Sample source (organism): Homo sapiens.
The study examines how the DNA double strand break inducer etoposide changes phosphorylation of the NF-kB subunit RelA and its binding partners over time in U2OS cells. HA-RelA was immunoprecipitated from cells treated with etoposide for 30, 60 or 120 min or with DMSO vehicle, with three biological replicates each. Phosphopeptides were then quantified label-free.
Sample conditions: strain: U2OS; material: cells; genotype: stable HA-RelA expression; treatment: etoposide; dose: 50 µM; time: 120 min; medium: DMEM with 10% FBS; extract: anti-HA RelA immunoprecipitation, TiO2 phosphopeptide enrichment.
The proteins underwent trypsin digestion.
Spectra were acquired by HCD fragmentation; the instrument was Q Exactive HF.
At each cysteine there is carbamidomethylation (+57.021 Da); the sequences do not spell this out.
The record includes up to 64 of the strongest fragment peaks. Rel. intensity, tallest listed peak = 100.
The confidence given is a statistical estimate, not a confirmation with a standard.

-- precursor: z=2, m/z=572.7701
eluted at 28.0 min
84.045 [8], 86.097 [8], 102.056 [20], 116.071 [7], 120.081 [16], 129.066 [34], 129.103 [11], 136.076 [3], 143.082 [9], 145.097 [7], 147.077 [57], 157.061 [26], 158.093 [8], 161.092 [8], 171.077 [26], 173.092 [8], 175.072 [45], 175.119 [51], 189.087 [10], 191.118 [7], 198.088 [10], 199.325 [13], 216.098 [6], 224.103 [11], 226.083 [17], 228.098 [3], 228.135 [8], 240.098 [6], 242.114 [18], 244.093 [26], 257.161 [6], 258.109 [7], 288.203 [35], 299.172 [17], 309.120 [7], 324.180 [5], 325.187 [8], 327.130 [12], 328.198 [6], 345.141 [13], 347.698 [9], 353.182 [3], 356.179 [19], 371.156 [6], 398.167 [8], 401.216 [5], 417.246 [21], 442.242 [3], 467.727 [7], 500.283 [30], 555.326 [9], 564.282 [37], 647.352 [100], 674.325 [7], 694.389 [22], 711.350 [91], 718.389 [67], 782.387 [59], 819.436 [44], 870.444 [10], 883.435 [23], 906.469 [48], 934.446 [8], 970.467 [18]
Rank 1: SSSATYMELR (possible); alternatively SSSTAYMELR (possible)
Precursor neutral mass: 1143.526 Da
Fragment ions (best match):
84.045: immonium E-18
86.097: immonium L/I
102.056: immonium E
136.076: immonium Y
147.077: a2
157.061: b2-18
158.093: y1-17
175.072: b2
175.119: y1
244.093: b3-18
288.203: y2
356.179: y5(2+)
417.246: y3
711.350: y5
883.435: y7
970.467: y8